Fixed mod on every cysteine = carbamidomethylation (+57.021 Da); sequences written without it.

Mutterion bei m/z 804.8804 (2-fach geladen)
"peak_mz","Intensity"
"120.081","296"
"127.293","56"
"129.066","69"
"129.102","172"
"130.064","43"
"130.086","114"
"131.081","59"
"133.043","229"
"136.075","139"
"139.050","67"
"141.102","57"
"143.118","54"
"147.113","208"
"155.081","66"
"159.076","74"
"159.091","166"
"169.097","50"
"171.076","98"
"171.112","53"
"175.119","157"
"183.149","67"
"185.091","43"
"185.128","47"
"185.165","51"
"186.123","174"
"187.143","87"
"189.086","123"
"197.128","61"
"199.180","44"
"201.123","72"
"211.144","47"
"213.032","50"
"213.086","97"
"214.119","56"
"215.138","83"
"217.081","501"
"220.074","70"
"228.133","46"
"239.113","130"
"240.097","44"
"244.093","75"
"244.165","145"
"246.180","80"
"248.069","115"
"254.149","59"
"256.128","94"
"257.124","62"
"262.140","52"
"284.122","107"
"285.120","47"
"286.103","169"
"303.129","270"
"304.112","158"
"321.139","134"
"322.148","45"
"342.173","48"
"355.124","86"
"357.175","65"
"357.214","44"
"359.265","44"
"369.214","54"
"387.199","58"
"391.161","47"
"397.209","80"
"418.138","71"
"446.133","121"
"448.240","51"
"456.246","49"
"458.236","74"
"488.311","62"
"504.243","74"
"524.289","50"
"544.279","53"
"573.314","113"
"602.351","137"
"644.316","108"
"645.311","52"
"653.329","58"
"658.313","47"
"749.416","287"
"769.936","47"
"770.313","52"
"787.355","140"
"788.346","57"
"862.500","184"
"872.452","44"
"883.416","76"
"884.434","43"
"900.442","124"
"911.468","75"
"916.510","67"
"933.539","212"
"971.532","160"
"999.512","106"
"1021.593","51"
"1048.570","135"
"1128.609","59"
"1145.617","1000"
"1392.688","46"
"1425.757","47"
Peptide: TDSCPDALFNELVK
Conf.: confident, 99%
Mods: only the fixed ones; Molecular formula: C69H109N17O25S; Calculated monoisotopic mass: 1607.7501 Da; Matched intensity: 53%; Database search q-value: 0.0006; Taxon: Mus musculus; Neutral mass: 1607.746 Da; Residues whose order the peaks leave open: T1-D2
Fragment matches:
- 120.081: immonium F
- 129.102: y1-H2O
- 130.086: y1-NH3
- 133.043: immonium C(cam)
- 147.113: y1
- 185.091: int. PD-CO
- 185.128: int. AL
- 189.086: a2
- 213.086: int. PD
- 217.081: b2
- 220.074: int. SC-CO
- 244.093: int. NE
- 246.180: y2
- 248.069: int. SC
- 284.122: int. PDA
- 286.103: b3-H2O
- 304.112: b3
- 357.175: int. NEL
- 359.265: y3
- 391.161: int. FNE
- 397.209: int. PDAL
- 446.133: b4-H2O
- 456.246: int. NELV
- 488.311: y4
- 504.243: int. LFNE
- 544.279: int. PDALF
- 573.314: y10²⁺
- 602.351: y5
- 644.316: y11-H2O²⁺
- 653.329: y11²⁺
- 749.416: y6
- 862.500: y7
- 916.510: y8-NH3
- 933.539: y8
- 1048.570: y9
- 1145.617: y10
- 1392.688: y12

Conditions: Taxonomy: Mus musculus. The proteins had been digested by trypsin. Fragmentation by HCD; spectra measured on Q Exactive Plus.